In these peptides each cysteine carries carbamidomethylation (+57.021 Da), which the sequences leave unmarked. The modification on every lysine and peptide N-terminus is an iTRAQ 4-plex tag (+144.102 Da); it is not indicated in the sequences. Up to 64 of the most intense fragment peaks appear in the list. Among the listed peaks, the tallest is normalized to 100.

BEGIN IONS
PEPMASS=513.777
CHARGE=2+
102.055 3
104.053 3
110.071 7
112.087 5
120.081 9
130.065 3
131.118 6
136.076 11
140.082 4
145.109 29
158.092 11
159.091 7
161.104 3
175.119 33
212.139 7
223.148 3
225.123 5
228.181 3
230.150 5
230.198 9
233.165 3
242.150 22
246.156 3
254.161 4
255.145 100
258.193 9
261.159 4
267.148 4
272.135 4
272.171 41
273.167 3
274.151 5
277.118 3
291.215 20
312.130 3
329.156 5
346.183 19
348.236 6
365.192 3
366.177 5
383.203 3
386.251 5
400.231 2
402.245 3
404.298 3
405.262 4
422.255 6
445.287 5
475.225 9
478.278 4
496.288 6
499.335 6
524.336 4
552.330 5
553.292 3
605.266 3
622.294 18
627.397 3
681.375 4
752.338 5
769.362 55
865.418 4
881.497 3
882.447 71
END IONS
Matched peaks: 102.055 (imm E); 112.087 (imm R-NH3); 120.081 (imm F); 145.109 (cleaved tag); 158.092 (y1-NH3); 175.119 (y1); 230.198 (a1); 258.193 (b1); 272.135 (y2-NH3); 329.156 (y3-NH3); 346.183 (y3); 405.262 (b2); 475.225 (y4); 524.336 (a3); 552.330 (b3); 605.266 (y5-NH3); 622.294 (y5); 681.375 (b4); 752.338 (y6-NH3); 769.362 (y6)
Proposed peptide: LFFEGNR
How sure: high, 99%
Also possible: none in contention
Mods: only the fixed ones
Elemental formula: C45[13C]3H71N12[15N]O12
Monoisotopic mass: 1025.5416 Da
Intensity explained: 37%
Cleavages seen: 5 of 6
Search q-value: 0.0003
Source protein: Protein disulfide-isomerase-like protein of the testis (Pdilt, Q9DAN1)
Position in protein: 120-126
Organism: Mus musculus
Neutral mass: 1025.539 Da
Stretches of unproven order: G5-N6

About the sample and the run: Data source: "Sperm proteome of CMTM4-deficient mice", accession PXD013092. Material from Mus musculus was analysed. Conditions of this sample: material: sperm; itraq mix: Cmtm4 knockout and wild type. Digested with trypsin. Measurements were performed with Q Exactive as the instrument.